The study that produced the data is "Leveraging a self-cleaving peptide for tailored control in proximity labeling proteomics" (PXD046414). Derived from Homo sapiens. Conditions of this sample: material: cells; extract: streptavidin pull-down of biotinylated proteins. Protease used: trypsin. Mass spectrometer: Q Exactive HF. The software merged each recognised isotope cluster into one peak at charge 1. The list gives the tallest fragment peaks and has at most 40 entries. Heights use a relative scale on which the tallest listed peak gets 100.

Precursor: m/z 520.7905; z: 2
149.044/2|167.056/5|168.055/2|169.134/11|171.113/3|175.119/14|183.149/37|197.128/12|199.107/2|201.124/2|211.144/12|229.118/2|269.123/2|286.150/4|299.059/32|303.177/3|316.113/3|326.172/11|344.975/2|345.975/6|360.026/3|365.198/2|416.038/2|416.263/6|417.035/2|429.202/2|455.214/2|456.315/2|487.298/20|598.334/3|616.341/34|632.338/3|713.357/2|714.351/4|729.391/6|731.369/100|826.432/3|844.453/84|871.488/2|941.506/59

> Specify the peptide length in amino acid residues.
The peptide has 9 residues.

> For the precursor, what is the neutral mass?
Computed: 1039.566 Da. Method: (m/z − 1.00728) × 2.

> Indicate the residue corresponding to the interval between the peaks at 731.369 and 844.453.
A difference of 113.084 is observed; it matches leucine or isoleucine (L/I), residue mass 113.084.

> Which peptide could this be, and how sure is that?
VPLDEALQR, almost certain

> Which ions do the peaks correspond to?
169.134 -> a2 | 175.119 -> y1 | 183.149 -> int PL-CO | 197.128 -> b2 | 201.124 -> int LD-CO | 211.144 -> int PL | 229.118 -> int LD | 286.150 -> y2-NH3 | 303.177 -> y2 | 316.113 -> int DEA | 326.172 -> int PLD | 416.263 -> y3 | 455.214 -> int PLDE | 487.298 -> y4 | 598.334 -> y5-H2O | 616.341 -> y5 | 713.357 -> y6-H2O | 731.369 -> y6 | 844.453 -> y7 | 941.506 -> y8

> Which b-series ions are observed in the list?
b2.

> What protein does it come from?
Plectin (PLEC, Q15149), residues 4543 to 4551.

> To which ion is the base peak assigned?
At m/z 731.369: y6, corresponding to the last 6 residues (DEALQR), charge 1+.

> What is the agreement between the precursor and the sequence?
That is an error of +0.2 ppm, since the calculated m/z is 520.7904.